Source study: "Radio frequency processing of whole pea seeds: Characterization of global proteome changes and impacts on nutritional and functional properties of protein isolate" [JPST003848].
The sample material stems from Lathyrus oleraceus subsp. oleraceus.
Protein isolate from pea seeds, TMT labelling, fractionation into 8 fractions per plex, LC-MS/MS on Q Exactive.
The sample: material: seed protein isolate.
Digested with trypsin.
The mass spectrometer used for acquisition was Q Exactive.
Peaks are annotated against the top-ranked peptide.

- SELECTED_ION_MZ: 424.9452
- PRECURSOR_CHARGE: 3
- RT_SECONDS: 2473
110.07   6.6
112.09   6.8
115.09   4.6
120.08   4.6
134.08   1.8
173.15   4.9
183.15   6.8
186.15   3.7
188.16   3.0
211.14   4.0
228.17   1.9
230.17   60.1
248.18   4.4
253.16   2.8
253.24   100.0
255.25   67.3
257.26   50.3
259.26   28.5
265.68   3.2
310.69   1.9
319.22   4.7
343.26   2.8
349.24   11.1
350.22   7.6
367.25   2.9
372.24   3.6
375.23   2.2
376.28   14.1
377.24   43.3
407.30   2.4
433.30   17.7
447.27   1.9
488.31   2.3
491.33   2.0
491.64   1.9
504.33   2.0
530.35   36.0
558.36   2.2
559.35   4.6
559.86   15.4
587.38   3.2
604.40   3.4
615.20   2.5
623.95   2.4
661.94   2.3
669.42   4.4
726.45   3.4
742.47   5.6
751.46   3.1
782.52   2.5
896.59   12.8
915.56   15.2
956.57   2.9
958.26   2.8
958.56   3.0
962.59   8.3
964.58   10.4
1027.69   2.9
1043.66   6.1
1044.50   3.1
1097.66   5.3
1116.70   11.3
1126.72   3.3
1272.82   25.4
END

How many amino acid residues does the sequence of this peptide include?
7 residues long.

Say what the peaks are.
| m/z | ion |
|---|---|
| 376.28 | y1 |
| 433.30 | y2 |
| 530.35 | y3 |
| 265.68 | y3^2 |
| 896.59 | y6 |
| 377.24 | b1 |
| 587.38 | b3 |
| 372.24 | b4^2 |
| 669.42 | y4-17 |
| 782.52 | y5-17 |
| 726.45 | b4-17 |
| 349.24 | a1 |
| 1272.82 | precursor |
| 367.25 | internal PLR |
| 112.09 | imm. R-17 |
| 120.08 | imm. F |
| 230.17 | whole tag |

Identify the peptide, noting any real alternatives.
(+229.16)-FPLRPGK(+229.16)
Posterior probability: 98%

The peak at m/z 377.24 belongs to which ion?
The identity of the m/z 377.24 peak is b1: the first residue (F), charge 1+.

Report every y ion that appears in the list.
y1, y2, y3 and y6.